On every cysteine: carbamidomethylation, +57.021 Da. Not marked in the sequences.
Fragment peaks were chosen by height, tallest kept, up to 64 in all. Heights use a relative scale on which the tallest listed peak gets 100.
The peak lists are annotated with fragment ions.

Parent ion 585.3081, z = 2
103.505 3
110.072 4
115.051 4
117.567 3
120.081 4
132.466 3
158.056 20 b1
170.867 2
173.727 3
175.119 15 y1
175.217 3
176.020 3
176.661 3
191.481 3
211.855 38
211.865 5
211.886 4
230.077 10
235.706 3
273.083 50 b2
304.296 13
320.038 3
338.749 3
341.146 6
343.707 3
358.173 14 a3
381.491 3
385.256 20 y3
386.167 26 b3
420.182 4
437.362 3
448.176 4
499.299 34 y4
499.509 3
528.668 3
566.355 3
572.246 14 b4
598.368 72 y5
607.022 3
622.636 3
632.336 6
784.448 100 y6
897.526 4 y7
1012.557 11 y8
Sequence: (+43.01)-NDLWVNPLR [high]
Mods: carbamylation on the N-terminus; Elemental formula: C52H80N16O15; Intensity explained: 71%; From protein: Testis-specific Y-encoded-like protein 2 (TSPYL2, Q9H2G4); Location: 385-393; Measured neutral mass: 1168.602 Da; Order not fixed by the main ion series: P7-L8

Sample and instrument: The sample under study is from Homo sapiens. The proteins were cleaved with trypsin. Fragmentation type: HCD.